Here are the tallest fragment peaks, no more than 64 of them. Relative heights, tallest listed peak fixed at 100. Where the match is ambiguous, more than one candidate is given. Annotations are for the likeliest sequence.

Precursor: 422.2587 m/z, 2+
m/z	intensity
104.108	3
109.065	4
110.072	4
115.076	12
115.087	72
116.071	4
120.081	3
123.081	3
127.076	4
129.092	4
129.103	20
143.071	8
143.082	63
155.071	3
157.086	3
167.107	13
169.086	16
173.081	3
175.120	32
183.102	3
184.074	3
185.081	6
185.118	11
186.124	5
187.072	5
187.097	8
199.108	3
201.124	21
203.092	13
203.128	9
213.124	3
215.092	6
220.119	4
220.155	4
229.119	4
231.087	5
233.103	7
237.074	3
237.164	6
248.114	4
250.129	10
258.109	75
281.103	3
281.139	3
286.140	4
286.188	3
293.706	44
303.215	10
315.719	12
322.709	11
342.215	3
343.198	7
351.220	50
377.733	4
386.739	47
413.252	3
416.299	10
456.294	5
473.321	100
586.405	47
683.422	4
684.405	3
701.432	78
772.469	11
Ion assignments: 175.120 -> y1, 303.215 -> y2, 416.299 -> y3, 473.321 -> y4, 237.164 -> y4^2+, 586.405 -> y5, 293.706 -> y5^2+, 701.432 -> y6, 351.220 -> y6^2+, 772.469 -> y7, 386.739 -> y7^2+, 143.082 -> b2, 258.109 -> b3, 286.188 -> y2-17, 456.294 -> y4-17, 683.422 -> y6-18, 684.405 -> y6-17, 342.215 -> y6-18^2+, 377.733 -> y7-18^2+, 115.087 -> a2, 413.252 -> precursor-18^2+, 187.072 -> internal-AD, 201.124 -> internal-DL-28, 229.119 -> internal-DL, 286.140 -> internal-DLG
Suggested sequence: AADLGLKR, 99%
Modified residues: none
Elemental formula: C36H66N12O11
Monoisotopic mass: 842.4974 Da
Bond coverage: 7 of 7
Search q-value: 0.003
Taxon: Mus musculus
Precursor neutral mass: 842.503 Da

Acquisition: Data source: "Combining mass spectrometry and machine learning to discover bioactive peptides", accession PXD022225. Sample from Mus musculus. Peptidome map of seven metabolically active mouse tissues (liver, muscle, ileum, brain, pancreas, epididymal and subcutaneous fat) from four diabetes-research mouse groups: leptin receptor-deficient db/db versus db/+ on C57BL/KS, and C57BL/6J on low-fat versus high-fat diet, with 12 animals per group. The data were used to train a machine learning model that ranks candidate bioactive peptides, some of which were then tested for function. Experimental condition: material: brain; strain: C57BL/KS; genotype: Lepr db/+; health: lean control; time: age 15 weeks. Proteolytic digestion was not part of the sample preparation. Fragmentation mode: HCD.